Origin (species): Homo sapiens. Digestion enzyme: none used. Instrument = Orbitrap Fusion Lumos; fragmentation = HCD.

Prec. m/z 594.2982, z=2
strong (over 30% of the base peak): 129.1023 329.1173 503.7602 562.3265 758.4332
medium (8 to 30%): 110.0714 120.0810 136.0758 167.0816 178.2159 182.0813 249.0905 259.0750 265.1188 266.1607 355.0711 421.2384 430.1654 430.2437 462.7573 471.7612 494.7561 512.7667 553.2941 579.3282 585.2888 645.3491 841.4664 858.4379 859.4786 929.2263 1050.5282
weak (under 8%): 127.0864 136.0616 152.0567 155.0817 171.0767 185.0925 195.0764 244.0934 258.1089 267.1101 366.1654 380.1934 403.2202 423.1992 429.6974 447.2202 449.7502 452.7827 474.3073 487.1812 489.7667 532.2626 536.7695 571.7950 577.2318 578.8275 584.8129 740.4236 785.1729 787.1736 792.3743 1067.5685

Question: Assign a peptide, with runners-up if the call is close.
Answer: HKHELLTM[+15.9949]Y
P(correct): 99%

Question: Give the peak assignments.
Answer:
182.0813  y1
329.1173  y2
430.1654  y3
1050.5282  y8
266.1607  b2
403.2202  b3
532.2626  b4
645.3491  b5
758.4332  b6
859.4786  b7
430.2437  b7++
503.7602  b8++
265.1188  y2-CH4SO
366.1654  y3-CH4SO
858.4379  y7-CH4SO
740.4236  b6-H2O
841.4664  b7-H2O
421.2384  b7-H2O++
494.7561  b8-H2O++
585.2888  p-H2O++
249.0905  int TM[+15.9949]
267.1101  int HE
380.1934  int HEL
110.0714  H immonium
136.0758  Y immonium

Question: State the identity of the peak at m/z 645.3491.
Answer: That peak, m/z 645.3491, is b5: the first 5 residues (HKHEL), charge 1+.

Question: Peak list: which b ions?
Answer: b2, b3, b4, b5, b6, b7 and b8.

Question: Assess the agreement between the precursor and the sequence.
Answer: A theoretical m/z of 594.2975 puts the error at +1.2 ppm.